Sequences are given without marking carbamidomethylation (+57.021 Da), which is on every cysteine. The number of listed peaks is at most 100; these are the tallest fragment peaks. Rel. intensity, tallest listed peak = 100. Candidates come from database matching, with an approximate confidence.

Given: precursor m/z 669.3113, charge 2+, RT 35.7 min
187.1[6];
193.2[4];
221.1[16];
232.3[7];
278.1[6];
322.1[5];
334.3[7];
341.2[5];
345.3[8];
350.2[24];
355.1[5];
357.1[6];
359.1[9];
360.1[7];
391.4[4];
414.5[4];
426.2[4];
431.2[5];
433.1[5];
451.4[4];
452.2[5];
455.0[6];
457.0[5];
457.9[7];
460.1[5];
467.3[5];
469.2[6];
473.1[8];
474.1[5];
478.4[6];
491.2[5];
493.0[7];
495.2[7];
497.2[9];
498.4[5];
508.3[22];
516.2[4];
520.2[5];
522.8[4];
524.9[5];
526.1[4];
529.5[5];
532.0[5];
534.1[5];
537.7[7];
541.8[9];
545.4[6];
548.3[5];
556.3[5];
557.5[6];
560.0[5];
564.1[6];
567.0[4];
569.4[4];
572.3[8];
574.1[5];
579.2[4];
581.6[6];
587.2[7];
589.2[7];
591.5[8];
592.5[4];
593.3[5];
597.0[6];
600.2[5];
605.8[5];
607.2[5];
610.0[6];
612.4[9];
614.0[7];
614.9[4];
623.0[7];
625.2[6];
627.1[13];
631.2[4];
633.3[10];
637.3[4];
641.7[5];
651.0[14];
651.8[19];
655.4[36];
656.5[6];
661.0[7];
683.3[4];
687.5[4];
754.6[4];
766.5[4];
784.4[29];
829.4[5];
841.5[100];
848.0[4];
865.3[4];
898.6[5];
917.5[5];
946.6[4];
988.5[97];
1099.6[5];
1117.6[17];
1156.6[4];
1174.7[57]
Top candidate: YGEFGEFYIGR
ID confidence: 99%
Modifications: none
Calculated mass: 1336.6088 Da
Error: -0.6 ppm
Explained intensity: 49%
Bonds covered: 9 of 10
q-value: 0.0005
Measured neutral mass: 1336.608 Da
Order not shown by the fragments: G10-R11
Peak assignments: y7 841.5, y8 988.5, y10 1174.7, y5 655.4, y6 784.4, b3 350.2, y4 508.3, y9 1117.6, b2 221.1, b4 497.2, y3 345.3, y2 232.3, y5 13C 656.5, y9-18 1099.6, a3 322.1, a2 193.2, y6-18 766.5, b6 683.3, y10-18 1156.6

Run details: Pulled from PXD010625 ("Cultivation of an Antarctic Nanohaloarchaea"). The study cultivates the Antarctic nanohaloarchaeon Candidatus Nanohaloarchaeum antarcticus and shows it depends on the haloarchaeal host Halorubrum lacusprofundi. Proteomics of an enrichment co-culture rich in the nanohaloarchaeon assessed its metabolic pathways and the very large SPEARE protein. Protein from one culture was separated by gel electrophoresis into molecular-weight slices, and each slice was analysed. Sample conditions: run type: fraction series; organism: Candidatus Nanohaloarchaeum antarcticus with Halorubrum lacusprofundi (enrichment co-culture); material: cells (whole cell protein extract); extract: SDS-PAGE gel slice, in-gel trypsin digest; fraction: gel slice 175-315 kDa. Proteolysis was carried out with trypsin. The instrument was Orbitrap Fusion Lumos. Fragment tolerance: 0.5 m/z.